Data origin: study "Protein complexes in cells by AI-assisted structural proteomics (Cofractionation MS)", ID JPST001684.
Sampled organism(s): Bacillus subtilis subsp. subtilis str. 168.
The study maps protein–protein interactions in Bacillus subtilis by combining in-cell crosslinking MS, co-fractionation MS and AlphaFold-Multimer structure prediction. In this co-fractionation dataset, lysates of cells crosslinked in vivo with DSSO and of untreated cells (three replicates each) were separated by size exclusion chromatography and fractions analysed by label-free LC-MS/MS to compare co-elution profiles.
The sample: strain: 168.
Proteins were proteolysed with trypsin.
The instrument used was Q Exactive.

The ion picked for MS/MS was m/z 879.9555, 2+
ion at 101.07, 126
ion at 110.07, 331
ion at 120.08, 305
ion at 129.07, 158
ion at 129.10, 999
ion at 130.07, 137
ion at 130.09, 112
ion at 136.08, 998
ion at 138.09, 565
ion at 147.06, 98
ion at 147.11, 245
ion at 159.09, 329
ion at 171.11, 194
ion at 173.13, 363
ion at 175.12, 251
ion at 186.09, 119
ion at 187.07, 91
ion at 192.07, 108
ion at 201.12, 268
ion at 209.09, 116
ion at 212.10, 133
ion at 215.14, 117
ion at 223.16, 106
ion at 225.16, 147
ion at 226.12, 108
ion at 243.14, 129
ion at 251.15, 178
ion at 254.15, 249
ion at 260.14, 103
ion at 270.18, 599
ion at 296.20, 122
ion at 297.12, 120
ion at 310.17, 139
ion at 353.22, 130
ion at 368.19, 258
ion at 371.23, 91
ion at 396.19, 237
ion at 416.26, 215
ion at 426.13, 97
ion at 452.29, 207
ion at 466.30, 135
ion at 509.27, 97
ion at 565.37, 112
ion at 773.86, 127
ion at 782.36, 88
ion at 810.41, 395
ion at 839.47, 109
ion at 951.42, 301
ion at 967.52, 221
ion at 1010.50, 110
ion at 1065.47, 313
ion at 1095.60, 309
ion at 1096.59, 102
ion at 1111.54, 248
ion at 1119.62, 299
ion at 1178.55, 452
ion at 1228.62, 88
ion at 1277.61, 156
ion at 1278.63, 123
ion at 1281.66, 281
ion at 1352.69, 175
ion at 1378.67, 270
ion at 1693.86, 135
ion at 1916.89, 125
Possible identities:
#1 AATYAWGAGAGVVHSAAAK (leaning)
Peak annotations:
147.11: y1
839.47: y9
967.52: y11
1095.60: y13
1281.66: y14
1352.69: y15
129.10: y1-H2O
130.09: y1-NH3
201.12: y2-NH3
226.12: b3-H2O
186.09: internal GAG
110.07: immonium H
136.08: immonium Y
159.09: immonium W